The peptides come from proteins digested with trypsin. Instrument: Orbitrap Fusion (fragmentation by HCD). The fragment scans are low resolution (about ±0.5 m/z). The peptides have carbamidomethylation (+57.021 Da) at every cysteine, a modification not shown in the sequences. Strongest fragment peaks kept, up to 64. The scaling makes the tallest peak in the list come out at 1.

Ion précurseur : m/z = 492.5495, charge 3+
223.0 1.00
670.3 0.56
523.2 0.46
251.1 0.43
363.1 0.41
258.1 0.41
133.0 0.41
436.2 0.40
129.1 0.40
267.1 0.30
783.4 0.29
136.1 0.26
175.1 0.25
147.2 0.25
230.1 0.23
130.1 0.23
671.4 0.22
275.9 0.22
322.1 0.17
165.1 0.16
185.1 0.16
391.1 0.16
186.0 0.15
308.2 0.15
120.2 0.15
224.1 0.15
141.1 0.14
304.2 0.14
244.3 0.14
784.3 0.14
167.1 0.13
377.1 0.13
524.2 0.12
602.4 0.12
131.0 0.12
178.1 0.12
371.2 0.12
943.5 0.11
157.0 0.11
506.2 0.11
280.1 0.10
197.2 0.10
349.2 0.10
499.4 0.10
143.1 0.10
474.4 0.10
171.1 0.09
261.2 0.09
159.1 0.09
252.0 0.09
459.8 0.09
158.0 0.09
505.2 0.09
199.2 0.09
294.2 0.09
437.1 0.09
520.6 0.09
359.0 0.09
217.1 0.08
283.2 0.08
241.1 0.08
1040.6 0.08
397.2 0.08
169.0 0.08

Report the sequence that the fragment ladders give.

Neutral precursor mass: 1474.627 Da, from m/z 492.5495 at charge 3+.

y ions in order from the C-terminus, measured from water plus a proton (19.018):
y1 147.2: +128.2 = K/Q
y3 363.1: +215.9 = possibly D + T, or E + S (order not shown)
y4 523.2: +160.1 = C(+57.02)
y5 670.3: +147.1 = F
y6 783.4: +113.1 = L/I
y7 943.5: +160.1 = C(+57.02)
y8 1040.6: +97.1 = P
What remains between the final y ion and the whole peptide (MH+)? 435.0 = unidentified residues

The b series is read from the N-terminus and starts from a proton (1.007):
b2 251.1: +250.1 = possibly H + L/I, or S + Y (order not shown)
b3 322.1: +71.0 = A
b4 436.2: +114.1 = N

Together the steps give <gap 250.1>ANPCLFC<gap 215.9>(K/Q), with each open stretch written as its mass. L = Leu or Ile.

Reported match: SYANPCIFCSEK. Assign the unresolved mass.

SY weighs 250.095, for the gap of 250.1.
SE weighs 216.075, for the gap of 215.9.
The whole peptide comes to 1474.622 Da, against 1474.627 measured.

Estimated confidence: firm, 99%
Peaks accounted for: y1 147.2, y3 363.1, y4 523.2, y5 670.3, y6 783.4, y7 943.5, y8 1040.6, b2 251.1, b3 322.1, b4 436.2, y1-18 129.1, y4-17 506.2, a2 223.0, a3 294.2, y4-18 or a5 505.2, Y immonium 136.1, b4 13C 437.1, y4 13C 524.2, y5 13C 671.4, y6 13C 784.3